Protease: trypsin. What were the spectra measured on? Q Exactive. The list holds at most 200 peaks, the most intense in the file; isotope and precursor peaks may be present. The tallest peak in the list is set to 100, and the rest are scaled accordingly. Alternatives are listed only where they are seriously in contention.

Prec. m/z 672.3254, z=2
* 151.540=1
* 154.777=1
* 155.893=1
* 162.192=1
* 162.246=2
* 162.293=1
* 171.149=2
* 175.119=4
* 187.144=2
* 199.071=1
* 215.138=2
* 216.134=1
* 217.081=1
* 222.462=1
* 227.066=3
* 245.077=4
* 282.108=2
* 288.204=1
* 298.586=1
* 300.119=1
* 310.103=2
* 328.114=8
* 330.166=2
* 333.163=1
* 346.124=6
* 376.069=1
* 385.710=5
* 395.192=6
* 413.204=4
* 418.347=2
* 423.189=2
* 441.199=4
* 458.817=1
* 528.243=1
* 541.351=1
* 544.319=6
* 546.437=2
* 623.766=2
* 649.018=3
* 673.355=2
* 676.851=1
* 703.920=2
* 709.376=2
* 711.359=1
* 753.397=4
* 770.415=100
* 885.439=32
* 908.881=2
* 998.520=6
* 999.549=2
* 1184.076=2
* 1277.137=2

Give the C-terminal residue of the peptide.
Residue: arginine (R).

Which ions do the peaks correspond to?
y1 +R = 175.119 | y2 +L = 288.204 | y4 +QQ = 544.319 | y6 +PE = 770.415 | y6^2 = 385.710 | y7 +D = 885.439 | y8 +L = 998.520 | b2 +ED = 245.077 | b3 +T = 346.124 | b2-18 = 227.066 | b3-18 = 328.114 | b4-18 = 441.199 | a2 = 217.081 | int. TL-28 = 187.144 | int. TL = 215.138 | int. DTL = 330.166

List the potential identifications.
EDTLDPEQQLR
Assignment confidence: high
Other possibilities: none close